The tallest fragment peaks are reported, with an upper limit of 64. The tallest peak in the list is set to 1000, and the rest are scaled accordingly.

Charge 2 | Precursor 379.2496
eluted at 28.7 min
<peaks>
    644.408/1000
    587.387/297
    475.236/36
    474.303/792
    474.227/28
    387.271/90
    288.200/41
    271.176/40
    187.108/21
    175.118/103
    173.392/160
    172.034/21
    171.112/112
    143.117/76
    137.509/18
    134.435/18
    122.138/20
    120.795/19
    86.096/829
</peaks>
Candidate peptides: {"LGISVLR": 0.99}
Molecular formula: C34H64N10O9
Calculated mass: 756.4858 Da
Precursor error: -1.5 ppm
Share of listed intensity explained: 91%
Bonds covered: 6 of 6
Protein match: DNA-binding transcriptional regulator EnvR (FEAC_11760, A0A0D8FUU7)
Location: 161-167
Species: Ferrimicrobium acidiphilum
Neutral mass: 756.485 Da
Annotation: 86.096 -> imm(L/I); 143.117 -> a2; 171.112 -> b2; 175.118 -> y1; 187.108 -> internal SV; 271.176 -> y2-NH3; 288.200 -> y2; 387.271 -> y3; 474.303 -> y4; 587.387 -> y5; 644.408 -> y6

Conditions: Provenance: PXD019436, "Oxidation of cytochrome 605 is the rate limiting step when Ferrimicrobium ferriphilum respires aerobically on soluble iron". Derived from Ferrimicrobium acidiphilum DSM 19497. Experimental condition: run type: fraction series; strain: DSM 19497; material: cells; fraction: basic reverse phase fraction 11. Proteins were cut into peptides with trypsin. Instrument: Orbitrap Fusion, HCD.